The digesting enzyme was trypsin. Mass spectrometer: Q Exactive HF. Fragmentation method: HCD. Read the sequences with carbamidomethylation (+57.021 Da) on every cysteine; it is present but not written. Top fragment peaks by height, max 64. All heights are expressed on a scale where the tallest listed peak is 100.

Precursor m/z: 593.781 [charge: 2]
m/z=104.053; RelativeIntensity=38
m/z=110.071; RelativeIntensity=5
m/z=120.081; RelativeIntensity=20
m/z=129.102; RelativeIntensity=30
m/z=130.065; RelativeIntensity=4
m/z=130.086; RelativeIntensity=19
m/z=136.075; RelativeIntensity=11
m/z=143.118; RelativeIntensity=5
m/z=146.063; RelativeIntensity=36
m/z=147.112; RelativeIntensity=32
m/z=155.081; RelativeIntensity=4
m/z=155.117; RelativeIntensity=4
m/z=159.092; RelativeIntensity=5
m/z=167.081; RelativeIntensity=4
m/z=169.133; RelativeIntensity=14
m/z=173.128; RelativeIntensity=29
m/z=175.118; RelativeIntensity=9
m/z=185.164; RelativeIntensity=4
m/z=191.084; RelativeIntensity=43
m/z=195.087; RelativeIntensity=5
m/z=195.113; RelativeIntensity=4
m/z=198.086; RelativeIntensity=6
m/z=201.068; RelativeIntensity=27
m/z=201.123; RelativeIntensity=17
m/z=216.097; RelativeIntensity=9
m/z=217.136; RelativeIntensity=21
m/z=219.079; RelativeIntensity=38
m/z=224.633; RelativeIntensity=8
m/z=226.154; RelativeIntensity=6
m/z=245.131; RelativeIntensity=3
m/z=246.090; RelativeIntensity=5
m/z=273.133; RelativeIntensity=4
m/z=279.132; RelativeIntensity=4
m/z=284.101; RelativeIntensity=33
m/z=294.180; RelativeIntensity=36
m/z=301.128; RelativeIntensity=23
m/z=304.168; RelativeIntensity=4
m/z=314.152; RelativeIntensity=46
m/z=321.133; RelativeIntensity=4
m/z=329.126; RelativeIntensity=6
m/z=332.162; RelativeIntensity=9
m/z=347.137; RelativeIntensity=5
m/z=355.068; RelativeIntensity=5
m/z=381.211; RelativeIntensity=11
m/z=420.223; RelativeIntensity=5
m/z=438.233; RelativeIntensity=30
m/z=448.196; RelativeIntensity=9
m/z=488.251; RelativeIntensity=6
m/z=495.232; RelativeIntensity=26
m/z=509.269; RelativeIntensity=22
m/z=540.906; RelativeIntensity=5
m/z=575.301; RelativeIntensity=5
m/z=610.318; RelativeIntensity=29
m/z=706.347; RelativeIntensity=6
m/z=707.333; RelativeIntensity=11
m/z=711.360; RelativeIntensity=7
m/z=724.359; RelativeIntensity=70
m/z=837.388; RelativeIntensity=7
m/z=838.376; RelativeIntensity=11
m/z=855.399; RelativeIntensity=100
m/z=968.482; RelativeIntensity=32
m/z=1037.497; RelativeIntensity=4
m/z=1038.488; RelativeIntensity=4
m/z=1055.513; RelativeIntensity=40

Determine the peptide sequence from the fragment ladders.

The precursor appears at m/z 593.781 with charge 2+; its neutral mass is 1185.547 Da.

Start at 19.018 (water plus a proton) and follow the y series from the C-terminus:
y1 147.112: +128.094 = K
y2 294.180: +147.068 = F
y3 381.211: +87.031 = S
y4 438.233: +57.022 = G
y5 509.269: +71.036 = A
y6 610.318: +101.049 = T
y7 724.359: +114.041 = N
y8 855.399: +131.040 = M
y9 968.482: +113.083 = L/I
y10 1055.513: +87.031 = S
End of the y ladder to MH+: 131.04 = M

The b ions, taken from the N-terminus, build up from a proton (1.007):
b2 219.079: +218.072 = a gap, perhaps A + M(+15.99), or M + S
b3 332.162: +113.083 = L/I

Match = MSIMNTAGSFK, mass (calc.) = 1185.552 Da. These steps cannot tell L from I.

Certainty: almost certain
Assignments: [(104.053, "M immonium"), (120.081, "F immonium"), (129.102, "y(1)-H2O"), (130.086, "y(1)-NH3"), (147.112, "y(1)"), (173.128, "internal-SI-CO"), (191.084, "a(2)"), (198.086, "internal-NT-H2O"), (201.068, "b(2)-H2O"), (201.123, "internal-SI"), (216.097, "internal-NT"), (217.136, "internal-IM-CO"), (219.079, "b(2)"), (245.131, "internal-IM"), (246.090, "internal-MN"), (294.180, "y(2)"), (304.168, "a(3)"), (314.152, "b(3)-H2O"), (329.126, "internal-MNT-H2O"), (332.162, "b(3)"), (347.137, "internal-MNT"), (381.211, "y(3)"), (420.223, "y(4)-H2O"), (438.233, "y(4)"), (509.269, "y(5)"), (610.318, "y(6)"), (706.347, "y(7)-H2O"), (707.333, "y(7)-NH3"), (724.359, "y(7)"), (837.388, "y(8)-H2O"), (838.376, "y(8)-NH3"), (855.399, "y(8)"), (968.482, "y(9)"), (1037.497, "y(10)-H2O"), (1038.488, "y(10)-NH3"), (1055.513, "y(10)")]